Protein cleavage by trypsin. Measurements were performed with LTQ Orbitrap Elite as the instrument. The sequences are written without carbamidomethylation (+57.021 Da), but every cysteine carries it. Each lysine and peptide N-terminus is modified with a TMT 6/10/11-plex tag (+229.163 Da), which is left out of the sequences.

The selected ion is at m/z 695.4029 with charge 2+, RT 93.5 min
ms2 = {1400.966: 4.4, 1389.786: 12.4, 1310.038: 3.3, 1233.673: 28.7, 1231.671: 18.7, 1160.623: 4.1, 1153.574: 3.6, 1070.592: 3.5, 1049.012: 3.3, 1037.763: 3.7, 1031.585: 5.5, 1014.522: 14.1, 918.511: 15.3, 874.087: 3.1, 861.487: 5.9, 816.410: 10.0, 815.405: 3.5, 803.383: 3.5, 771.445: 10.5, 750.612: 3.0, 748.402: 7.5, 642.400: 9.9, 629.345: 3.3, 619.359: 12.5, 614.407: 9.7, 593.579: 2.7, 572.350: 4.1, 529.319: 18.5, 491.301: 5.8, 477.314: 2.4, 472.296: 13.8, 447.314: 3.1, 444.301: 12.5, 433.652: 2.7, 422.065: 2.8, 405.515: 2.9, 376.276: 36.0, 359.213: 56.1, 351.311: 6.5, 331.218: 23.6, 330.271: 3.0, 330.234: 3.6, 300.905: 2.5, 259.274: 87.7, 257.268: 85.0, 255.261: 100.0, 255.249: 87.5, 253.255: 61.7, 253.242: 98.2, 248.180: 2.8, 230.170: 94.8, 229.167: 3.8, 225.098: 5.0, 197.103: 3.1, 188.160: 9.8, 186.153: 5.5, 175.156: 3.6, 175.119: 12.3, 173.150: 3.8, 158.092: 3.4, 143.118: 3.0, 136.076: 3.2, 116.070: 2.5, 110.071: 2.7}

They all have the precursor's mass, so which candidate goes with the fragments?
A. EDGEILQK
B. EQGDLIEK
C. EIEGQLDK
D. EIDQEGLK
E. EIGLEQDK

Answer: E

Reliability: 99%
Annotated peaks:
m/z 230.17: intact tag
m/z 331.22: a1
m/z 359.21: b1
m/z 376.28: y1
m/z 444.30: a2
m/z 472.30: b2
m/z 491.30: y2
m/z 529.32: b3
m/z 614.41: a4
m/z 619.36: y3
m/z 642.40: b4
m/z 748.40: y4
m/z 771.45: b5
m/z 861.49: y5
m/z 918.51: y6
m/z 1014.52: b7
m/z 1031.59: y7